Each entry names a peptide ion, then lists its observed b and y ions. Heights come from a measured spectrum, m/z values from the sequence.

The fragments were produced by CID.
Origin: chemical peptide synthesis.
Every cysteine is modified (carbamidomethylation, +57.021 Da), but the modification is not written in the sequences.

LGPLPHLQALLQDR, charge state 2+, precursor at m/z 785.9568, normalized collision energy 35
```
268.166, int 60 = b3
290.146, int 10 = y2
381.250, int 40 = b4
418.204, int 40 = y3
478.302, int 10 = b5
531.289, int 90 = y4
547.309, int 60 = y9++
595.836, int 720 = y10++
615.361, int 70 = b6
644.373, int 80 = y5
652.378, int 30 = y11++
700.904, int 370 = y12++
715.410, int 130 = y6
728.445, int 110 = b7
729.415, int 200 = y13++
843.468, int 240 = y7
856.504, int 70 = b8
927.541, int 50 = b9
956.552, int 260 = y8
1040.625, int 80 = b10
1093.611, int 110 = y9
1153.709, int 60 = b11
1190.664, int 1000 = y10
1281.768, int 40 = b12
1303.748, int 40 = y11
1396.795, int 110 = b13
```

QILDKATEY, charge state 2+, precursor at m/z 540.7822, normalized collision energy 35
```
182.081, int 911 = y1
242.150, int 209 = b2
299.682, int 30 = b5++
311.124, int 224 = y2
355.234, int 75 = b3
385.724, int 30 = b7++
412.171, int 627 = y3
420.211, int 537 = y7++
450.245, int 731 = b8++
470.261, int 90 = b4
476.753, int 75 = y8++
483.209, int 194 = y4
598.356, int 15 = b5
611.304, int 239 = y5
669.393, int 194 = b6
726.330, int 403 = y6
770.441, int 149 = b7
839.415, int 1000 = y7
899.483, int 403 = b8
```

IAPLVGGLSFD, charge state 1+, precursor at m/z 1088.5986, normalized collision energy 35
```
395.265, int 10 = b4
494.334, int 50 = b5
551.355, int 30 = b6
595.272, int 80 = y6
608.377, int 80 = b7
694.341, int 100 = y7
721.461, int 320 = b8
807.425, int 10 = y8
808.493, int 200 = b9
904.477, int 1000 = y9
955.561, int 560 = b10
975.515, int 30 = y10
```

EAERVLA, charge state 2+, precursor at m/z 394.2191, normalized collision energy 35
```
203.139, int 533 = y2
349.695, int 1000 = b6++
458.309, int 67 = y4
585.299, int 133 = b5
587.351, int 133 = y5
698.383, int 133 = b6
```

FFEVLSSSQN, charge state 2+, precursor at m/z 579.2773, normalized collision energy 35
```
261.119, int 40 = y2
295.144, int 90 = b2
348.151, int 110 = y3
424.187, int 100 = b3
435.183, int 500 = y4
522.215, int 1000 = y5
523.255, int 470 = b4
635.299, int 320 = y6
636.339, int 890 = b5
723.371, int 540 = b6
734.368, int 90 = y7
810.403, int 80 = b7
863.411, int 30 = y8
897.435, int 40 = b8
1025.494, int 120 = b9
```

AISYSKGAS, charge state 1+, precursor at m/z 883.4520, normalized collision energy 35
```
362.203, int 70 = y4
435.224, int 20 = b4
449.235, int 90 = y5
522.256, int 150 = b5
612.299, int 110 = y6
650.351, int 190 = b6
699.331, int 170 = y7
707.372, int 210 = b7
778.409, int 1000 = b8
```

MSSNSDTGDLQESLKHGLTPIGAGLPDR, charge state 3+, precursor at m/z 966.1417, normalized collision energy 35
```
387.199, int 70 = y3
420.155, int 20 = b4
498.777, int 20 = y10++
500.283, int 20 = y4
507.187, int 40 = b5
555.319, int 10 = y11++
557.304, int 80 = y5
583.830, int 10 = y12++
622.214, int 80 = b6
628.341, int 50 = y6
652.359, int 290 = y13++
685.363, int 190 = y7
716.407, int 140 = y14++
723.261, int 50 = b7
772.949, int 50 = y15++
780.283, int 30 = b8
797.357, int 30 = b15++
798.447, int 70 = y8
816.465, int 250 = y16++
865.886, int 80 = b16++
880.986, int 150 = y17++
894.397, int 80 = b17++
895.500, int 1000 = y9
945.016, int 220 = y18++
950.939, int 190 = b18++
996.547, int 310 = y10
1001.463, int 790 = b19++
1008.394, int 40 = b10
1049.989, int 30 = b20++
1059.071, int 130 = y20++
1087.582, int 560 = y21++
1106.531, int 100 = b21++
1109.631, int 90 = y11
1135.042, int 90 = b22++
1136.452, int 50 = b11
1138.106, int 990 = y22++
1166.653, int 310 = y12
1170.560, int 60 = b23++
1195.619, int 500 = y23++
1199.071, int 30 = b24++
1239.135, int 510 = y24++
1255.613, int 80 = b25++
1265.495, int 40 = b12
1296.157, int 220 = y25++
1303.712, int 160 = y13
1339.673, int 270 = y26++
1352.527, int 30 = b13
1361.653, int 180 = b27++
1383.189, int 140 = y27++
1431.807, int 20 = y14
1465.611, int 10 = b14
1593.706, int 30 = b15
```

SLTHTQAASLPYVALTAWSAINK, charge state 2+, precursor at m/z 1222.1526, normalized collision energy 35
```
439.230, int 20 = b4
445.277, int 20 = y4
532.309, int 40 = y5
540.278, int 60 = b5
668.336, int 60 = b6
668.867, int 10 = y12++
718.388, int 80 = y6
739.373, int 120 = b7
773.935, int 20 = y14++
789.425, int 60 = y7
810.410, int 200 = b8
890.473, int 110 = y8
897.442, int 130 = b9
1003.557, int 80 = y9
1010.527, int 350 = b10
1035.536, int 10 = b20++
1071.571, int 90 = y20++
1074.594, int 170 = y10
1092.078, int 10 = b21++
1107.579, int 20 = b11
1122.095, int 80 = y21++
1149.100, int 20 = b22++
1173.663, int 100 = y11
1178.637, int 40 = y22++
1270.643, int 30 = b12
1336.726, int 20 = y12
1369.711, int 100 = b13
1433.779, int 1000 = y13
1440.748, int 50 = b14
1546.863, int 150 = y14
1553.832, int 70 = b15
1633.895, int 200 = y15
1654.880, int 30 = b16
1704.932, int 150 = y16
1725.917, int 30 = b17
1775.969, int 100 = y17
1904.028, int 40 = y18
1911.996, int 40 = b18
1999.028, int 10 = b19
```

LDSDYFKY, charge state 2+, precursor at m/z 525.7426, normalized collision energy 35
```
182.081, int 230 = y1
229.118, int 410 = b2
310.176, int 200 = y2
316.150, int 50 = b3
411.687, int 20 = y6++
431.177, int 90 = b4
435.206, int 80 = b7++
457.245, int 210 = y3
594.241, int 110 = b5
620.308, int 220 = y4
735.335, int 110 = y5
741.309, int 200 = b6
822.367, int 1000 = y6
869.404, int 340 = b7
937.394, int 180 = y7
```

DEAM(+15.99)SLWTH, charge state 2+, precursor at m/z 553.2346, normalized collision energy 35
```
156.077, int 20 = y1
245.077, int 370 = b2
257.124, int 170 = y2
316.114, int 210 = b3
395.681, int 50 = y6++
431.200, int 440 = y7++
443.204, int 1000 = y3
463.149, int 340 = b4
495.721, int 30 = y8++
643.320, int 690 = y5
663.265, int 380 = b6
790.355, int 420 = y6
849.345, int 120 = b7
861.392, int 640 = y7
950.392, int 90 = b8
```